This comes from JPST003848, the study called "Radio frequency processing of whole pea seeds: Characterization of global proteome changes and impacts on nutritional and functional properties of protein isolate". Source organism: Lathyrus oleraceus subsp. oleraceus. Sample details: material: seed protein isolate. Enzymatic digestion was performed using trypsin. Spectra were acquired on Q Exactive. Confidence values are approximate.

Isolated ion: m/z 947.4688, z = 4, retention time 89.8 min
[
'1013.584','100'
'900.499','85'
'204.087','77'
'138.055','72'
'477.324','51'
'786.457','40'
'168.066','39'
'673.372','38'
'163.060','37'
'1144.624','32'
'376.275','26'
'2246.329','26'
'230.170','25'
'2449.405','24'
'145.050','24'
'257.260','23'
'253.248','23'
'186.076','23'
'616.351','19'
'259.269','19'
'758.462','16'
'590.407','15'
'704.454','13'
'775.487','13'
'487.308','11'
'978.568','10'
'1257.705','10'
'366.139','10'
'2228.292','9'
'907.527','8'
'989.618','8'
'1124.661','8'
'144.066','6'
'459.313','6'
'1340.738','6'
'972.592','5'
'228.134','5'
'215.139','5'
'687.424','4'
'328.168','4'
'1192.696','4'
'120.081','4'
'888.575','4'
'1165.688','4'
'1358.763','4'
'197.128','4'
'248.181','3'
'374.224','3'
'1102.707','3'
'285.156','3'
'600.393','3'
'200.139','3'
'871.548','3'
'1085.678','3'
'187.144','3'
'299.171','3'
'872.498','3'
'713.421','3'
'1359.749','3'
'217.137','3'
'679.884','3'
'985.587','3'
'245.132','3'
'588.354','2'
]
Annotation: y1 376.28, y2 477.32, y3 590.41, y4 704.45, y5 775.49, y6 888.58, y7 989.62, y8 1102.71, b2 374.22, b3 487.31, b4 616.35, b5 673.37, b6 786.46, b7 900.50, b8 1013.58, b9 1144.62, b10 1257.71, b11 1358.76, y4-NH3 687.42, y5-NH3 758.46, y6-NH3 871.55, y7-NH3 972.59, y8-NH3 1085.68, b11-H2O 1340.74, a3 459.31, a4 588.35, a8 985.59, oxonium HexNAc fragment 138.06, oxonium HexNAc fragment 144.07, oxonium HexNAc-2H2O 168.07, oxonium HexNAc-H2O 186.08, oxonium HexNAc 204.09, oxonium HexHexNAc 366.14, Y0 2246.33, Y1 2449.41, LT-CO internal 187.14, LT-H2O internal 197.13, LN-CO internal 200.14, LT internal 215.14, LM-CO internal 217.14, LN internal 228.13, LM internal 245.13, GLN internal 285.16, LAN internal 299.17, cleaved tag 230.17
Sequence: [TMT6plex]-SGLEGLNLMLTLAN[Glycan:HexNAc2Hex7]ITK[TMT6plex] 0.90
Precursor error: +1.4 ppm
Intensity explained: 82%
Organism: Pisum sativum
Measured neutral mass: 3785.846 Da
Order not shown by the fragments: S1-G2